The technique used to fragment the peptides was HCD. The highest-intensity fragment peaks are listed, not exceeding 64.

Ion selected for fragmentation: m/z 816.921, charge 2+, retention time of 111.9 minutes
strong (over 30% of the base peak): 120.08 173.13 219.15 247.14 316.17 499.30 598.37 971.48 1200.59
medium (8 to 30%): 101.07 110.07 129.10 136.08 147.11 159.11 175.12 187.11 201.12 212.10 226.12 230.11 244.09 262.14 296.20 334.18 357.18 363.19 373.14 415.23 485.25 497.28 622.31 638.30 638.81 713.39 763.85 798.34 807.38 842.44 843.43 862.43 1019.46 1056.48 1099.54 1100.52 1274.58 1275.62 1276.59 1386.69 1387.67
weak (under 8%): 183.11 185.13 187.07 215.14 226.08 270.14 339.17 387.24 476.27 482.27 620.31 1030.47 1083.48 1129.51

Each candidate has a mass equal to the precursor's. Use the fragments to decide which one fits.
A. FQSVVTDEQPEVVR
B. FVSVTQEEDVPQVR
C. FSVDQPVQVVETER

B (FVSVTQEEDVPQVR). Matched b and y ion counts: 2 for A, 11 for B and 2 for C.

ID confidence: 0.99
Fragment assignments:
175.12: y1
499.30: y4
598.37: y5
713.39: y6
842.44: y7
971.48: y8
1099.54: y9
1200.59: y10
1386.69: y12
247.14: b2
334.18: b3
482.27: y4-17
316.17: b3-18
415.23: b4-18
219.15: a2
159.11: internal VS-28
173.13: internal VT-28
183.11: internal VT-18
187.11: internal VS
201.12: internal VT
212.10: internal TQ-18
226.12: internal PQ
230.11: internal TQ
101.07: imm Q
120.08: imm F